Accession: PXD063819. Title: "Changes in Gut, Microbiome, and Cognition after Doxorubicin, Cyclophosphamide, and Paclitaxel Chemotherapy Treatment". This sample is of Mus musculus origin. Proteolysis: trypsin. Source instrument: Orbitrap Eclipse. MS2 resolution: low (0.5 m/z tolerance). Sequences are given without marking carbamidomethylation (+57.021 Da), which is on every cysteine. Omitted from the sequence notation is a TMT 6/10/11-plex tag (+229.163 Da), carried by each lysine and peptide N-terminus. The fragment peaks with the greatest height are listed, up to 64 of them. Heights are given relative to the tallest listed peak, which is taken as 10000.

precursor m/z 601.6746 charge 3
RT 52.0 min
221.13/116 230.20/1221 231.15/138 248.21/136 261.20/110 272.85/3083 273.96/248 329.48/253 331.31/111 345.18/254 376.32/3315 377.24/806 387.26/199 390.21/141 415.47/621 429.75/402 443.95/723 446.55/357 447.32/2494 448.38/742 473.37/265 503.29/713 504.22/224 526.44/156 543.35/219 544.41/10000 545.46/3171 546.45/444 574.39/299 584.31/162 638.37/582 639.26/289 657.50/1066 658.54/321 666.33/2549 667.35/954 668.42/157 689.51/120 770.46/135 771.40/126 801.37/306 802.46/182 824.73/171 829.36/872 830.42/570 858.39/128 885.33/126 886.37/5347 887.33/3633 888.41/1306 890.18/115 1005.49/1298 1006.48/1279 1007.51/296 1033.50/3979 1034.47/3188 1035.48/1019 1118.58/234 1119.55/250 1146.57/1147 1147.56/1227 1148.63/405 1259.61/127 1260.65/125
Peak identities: y3 (544.41) | b6 (886.37) | b7 (1033.50) | b6 iso1 (887.33) | y1 (376.32) | b7 iso1 (1034.47) | y3 iso1 (545.46) | y3^2 (272.85) | b4 (666.33) | y2 (447.32) | a7 (1005.49) | b8 (1146.57) | y4 (657.50) | b4 iso1 (667.35) | b5 (829.36) | y1 iso1 (377.24) | y2 iso1 (448.38) | b6^2 (443.95) | b3 (503.29) | a4 (638.37) | b5 iso1 (830.42) | y4 iso1 (658.54) | a5 (801.37) | b1 (345.18) | y4^2 (329.48) | b3 iso1 (504.22)
Best hit: DTGYYGFLLPAK [secure, 99%]
Elemental formula: C81[13C]8H133N15[15N]2O22 | Error: -0.0 ppm | Matched intensity: 80% | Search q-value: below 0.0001 | Source protein: Carboxypeptidase A2 (Cpa2, Q504N0) | Protein's organism: Mus musculus | Neutral mass: 1802.002 Da